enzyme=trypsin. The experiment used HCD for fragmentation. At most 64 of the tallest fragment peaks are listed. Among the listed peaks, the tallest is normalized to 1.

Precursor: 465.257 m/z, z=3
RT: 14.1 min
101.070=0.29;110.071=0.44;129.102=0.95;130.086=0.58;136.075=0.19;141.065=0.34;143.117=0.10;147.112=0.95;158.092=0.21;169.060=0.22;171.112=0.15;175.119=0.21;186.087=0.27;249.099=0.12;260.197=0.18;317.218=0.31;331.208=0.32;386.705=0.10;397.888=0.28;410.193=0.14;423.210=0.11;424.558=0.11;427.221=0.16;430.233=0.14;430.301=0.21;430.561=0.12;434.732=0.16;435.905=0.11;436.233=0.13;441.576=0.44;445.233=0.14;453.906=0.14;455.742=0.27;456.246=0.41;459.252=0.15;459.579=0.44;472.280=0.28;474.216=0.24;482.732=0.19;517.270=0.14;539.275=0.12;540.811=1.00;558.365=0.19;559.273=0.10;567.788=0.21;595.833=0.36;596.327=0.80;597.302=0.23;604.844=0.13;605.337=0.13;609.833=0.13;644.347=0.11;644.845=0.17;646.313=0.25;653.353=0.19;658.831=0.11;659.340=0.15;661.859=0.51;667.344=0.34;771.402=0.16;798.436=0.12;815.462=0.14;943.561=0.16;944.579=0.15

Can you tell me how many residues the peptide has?
It contains 12 residues.

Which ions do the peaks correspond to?
147.112,y1
260.197,y2
317.218,y3
430.301,y4
558.365,y5
815.462,y7
943.561,y8
472.280,y8++
540.811,y9++
604.844,y10++
661.859,y11++
441.576,y11+++
186.087,b2
482.732,b8++
539.275,b9++
567.788,b10++
129.102,y1-H2O
130.086,y1-NH3
798.436,y7-NH3
595.833,y10-H2O++
596.327,y10-NH3++
653.353,y11-NH3++
169.060,b2-NH3
410.193,b7-NH3++
474.216,b8-NH3++
559.273,b10-NH3++
158.092,a2
459.252,precursor-H2O+++
459.579,precursor-NH3+++
143.117,int LG-CO
171.112,int LG
101.070,Q immonium
110.071,H immonium

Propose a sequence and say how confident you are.
ANQHKEQQLGLK
How sure: high